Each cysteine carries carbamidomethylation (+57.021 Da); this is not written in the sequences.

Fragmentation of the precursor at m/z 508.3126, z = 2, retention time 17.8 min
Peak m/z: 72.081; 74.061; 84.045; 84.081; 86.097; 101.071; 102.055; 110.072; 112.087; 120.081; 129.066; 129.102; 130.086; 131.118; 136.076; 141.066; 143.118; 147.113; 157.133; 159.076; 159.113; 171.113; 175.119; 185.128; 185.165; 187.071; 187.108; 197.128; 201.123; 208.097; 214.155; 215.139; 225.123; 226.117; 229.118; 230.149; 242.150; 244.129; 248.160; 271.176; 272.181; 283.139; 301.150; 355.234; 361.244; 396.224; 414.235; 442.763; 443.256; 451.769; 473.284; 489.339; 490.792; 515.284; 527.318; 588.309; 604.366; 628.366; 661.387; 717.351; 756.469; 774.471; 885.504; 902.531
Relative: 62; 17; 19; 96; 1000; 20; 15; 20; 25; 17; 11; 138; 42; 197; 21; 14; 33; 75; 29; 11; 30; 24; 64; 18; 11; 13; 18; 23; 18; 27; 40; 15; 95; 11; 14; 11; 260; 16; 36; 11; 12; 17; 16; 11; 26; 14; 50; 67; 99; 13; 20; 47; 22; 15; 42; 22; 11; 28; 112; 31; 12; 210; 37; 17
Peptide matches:
#1 IQIGDKLTK	very high
Mods: none
Elemental formula: C45H82N12O14
Mass error: +3.2 ppm
Explained intensity: 75%
Backbone bonds with an ion: 8 of 8
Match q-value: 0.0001
Precursor neutral mass: 1014.611 Da
Labelled peaks: 86.097 is imm(L/I) | 242.150 is b2 | 774.471 is y7 | 129.102 is y1-H2O | 661.387 is y6 | 443.256 is y8-NH3++ | 84.081 is imm(K-NH3) | 225.123 is b2-NH3 | 147.113 is y1 | 442.763 is y8-H2O++ | 414.235 is internal-IGDK | 489.339 is y4 | 130.086 is y1-NH3 | 214.155 is a2 | 885.504 is y8-NH3 | 248.160 is y2 | 143.118 is internal-IG-CO | 361.244 is y3 | 171.113 is internal-IG | 197.128 is internal-LT-H2O | 101.071 is imm(Q) | 84.045 is imm(Q-NH3) | 74.061 is imm(T) | 902.531 is y8 | 244.129 is internal-DK | 301.150 is internal-GDK | 215.139 is internal-LT | 451.769 is y8++ | 355.234 is b3 | 604.366 is y5 | 230.149 is y2-H2O

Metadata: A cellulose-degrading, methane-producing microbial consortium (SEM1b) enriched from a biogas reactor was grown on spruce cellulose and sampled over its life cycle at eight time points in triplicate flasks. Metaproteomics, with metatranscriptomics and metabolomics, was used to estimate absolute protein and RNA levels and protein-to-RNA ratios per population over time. Experimental condition: organism: SEM1b microbial consortium (Ruminiclostridium thermocellum, Coprothermobacter proteolyticus, Methanothermobacter thermautotrophicus and others); material: cells from culture; medium: spruce cellulose medium; time: 23 h. Enzyme: trypsin. Setup: Q Exactive, HCD.